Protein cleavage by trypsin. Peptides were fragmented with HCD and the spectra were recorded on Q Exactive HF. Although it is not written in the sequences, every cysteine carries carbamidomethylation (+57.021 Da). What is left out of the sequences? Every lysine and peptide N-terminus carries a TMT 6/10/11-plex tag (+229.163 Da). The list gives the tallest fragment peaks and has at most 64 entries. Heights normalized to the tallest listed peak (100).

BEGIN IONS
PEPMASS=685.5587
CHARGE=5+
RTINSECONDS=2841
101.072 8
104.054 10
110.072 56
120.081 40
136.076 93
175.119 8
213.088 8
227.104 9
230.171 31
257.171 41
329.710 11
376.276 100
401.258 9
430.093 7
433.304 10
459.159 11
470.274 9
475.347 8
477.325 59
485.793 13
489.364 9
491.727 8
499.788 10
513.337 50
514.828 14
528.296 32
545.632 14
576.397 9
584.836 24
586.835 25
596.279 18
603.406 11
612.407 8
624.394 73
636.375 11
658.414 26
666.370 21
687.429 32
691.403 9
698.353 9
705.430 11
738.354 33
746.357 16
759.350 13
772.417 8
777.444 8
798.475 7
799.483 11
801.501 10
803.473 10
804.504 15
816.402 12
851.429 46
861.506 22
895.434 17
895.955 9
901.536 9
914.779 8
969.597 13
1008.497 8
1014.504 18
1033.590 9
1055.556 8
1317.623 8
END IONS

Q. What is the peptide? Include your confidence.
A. YIANLGHGLYPDMDPEHVGAFVDAVHK
Posterior probability: 99%
Competing matches: none found

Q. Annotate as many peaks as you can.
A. 104.05 (immonium M) | 110.07 (immonium H) | 120.08 (immonium F) | 136.08 (immonium Y) | 213.09 (internal PD) | 227.10 (internal PE) | 230.17 (whole tag) | 257.17 (y_2^2+) | 376.28 (y_1) | 459.16 (internal PDMD) | 470.27 (y_11^3+) | 499.79 (b_7^2+) | 513.34 (y_2) | 528.30 (b_8^2+) | 545.63 (y_13^3+) | 584.84 (b_9^2+) | 586.84 (y_9^2+) | 612.41 (y_3) | 636.38 (y_10^2+) | 666.37 (b_10^2+) | 691.40 (b_4) | 698.35 (y_17^3+) | 772.42 (b_12^2+) | 798.48 (y_5) | 861.51 (b_6) | 895.43 (b_14^2+) | 1008.50 (b_16^2+)

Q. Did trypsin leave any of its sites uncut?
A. None present.